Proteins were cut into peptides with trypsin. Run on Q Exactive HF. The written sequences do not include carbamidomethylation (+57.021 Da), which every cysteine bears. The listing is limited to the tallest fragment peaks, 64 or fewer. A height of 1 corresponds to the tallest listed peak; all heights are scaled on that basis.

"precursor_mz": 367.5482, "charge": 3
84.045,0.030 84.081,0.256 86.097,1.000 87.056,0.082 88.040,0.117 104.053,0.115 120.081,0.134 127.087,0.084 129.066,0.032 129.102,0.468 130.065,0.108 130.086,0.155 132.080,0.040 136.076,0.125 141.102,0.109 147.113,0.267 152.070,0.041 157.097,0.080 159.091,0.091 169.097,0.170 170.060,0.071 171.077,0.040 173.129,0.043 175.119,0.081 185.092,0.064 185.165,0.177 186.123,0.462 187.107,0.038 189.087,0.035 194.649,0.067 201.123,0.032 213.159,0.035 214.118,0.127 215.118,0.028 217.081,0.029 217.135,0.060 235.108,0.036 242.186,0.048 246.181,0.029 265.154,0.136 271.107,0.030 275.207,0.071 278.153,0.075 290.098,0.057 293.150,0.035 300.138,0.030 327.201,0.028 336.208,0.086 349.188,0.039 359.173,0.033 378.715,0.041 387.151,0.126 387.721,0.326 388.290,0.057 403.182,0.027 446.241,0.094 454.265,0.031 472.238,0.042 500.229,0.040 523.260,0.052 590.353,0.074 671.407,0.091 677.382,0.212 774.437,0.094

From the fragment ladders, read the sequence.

Neutral mass 1099.623 Da (precursor m/z 367.5482, 3+).

From the C-terminus, the y series, with water plus one proton (19.018) as its origin:
y1 147.113: +128.095 = K
y2 275.207: +128.094 = K
y3 388.290: +113.083 = L/I
y5 590.353: +202.063 = possibly A + M, or D + S
y6 677.382: +87.029 = S
y7 774.437: +97.055 = P
Step from the last y ion to MH+: 326.19 = a gap (residues unknown)

b ladder, read from the N-terminal end, beginning with a proton (1.007):
b2 214.118: +213.111 = possibly G + R, or N + V
b3 327.201: +113.083 = L/I

Together the steps give (213.111 Da)LPS(202.063 Da)LKK, with each open stretch written as its mass. Any L could be I.

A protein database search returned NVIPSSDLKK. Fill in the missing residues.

The gap of 213.111 is NV, calculated 213.111.
The gap of 202.063 is SD, calculated 202.059.
Total: 1099.624 Da calculated, 1099.623 Da from the precursor.

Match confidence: 99%
Explained peaks: 86.097 -> immonium L/I, 129.102 -> y1-H2O+, 186.123 -> a2+, 387.721 -> y7++, 147.113 -> y1+, 84.081 -> immonium K-NH3, 677.382 -> y6+, 185.165 -> internal-VI-CO, 130.086 -> y1-NH3+, 214.118 -> b2+, 387.151 -> internal-PSSD, 88.040 -> immonium D, 774.437 -> y7+, 87.056 -> a1+, 157.097 -> internal-PS-CO, 590.353 -> y5+, 275.207 -> y2+, 194.649 -> y3++, 185.092 -> internal-PS, 388.290 -> y3+, 290.098 -> internal-SSD, 242.186 -> internal-LK, 378.715 -> y7-H2O++, 500.229 -> internal-PSSDL, 213.159 -> internal-VI, 215.118 -> b2+ iso1, 327.201 -> b3+, 403.182 -> internal-SSDL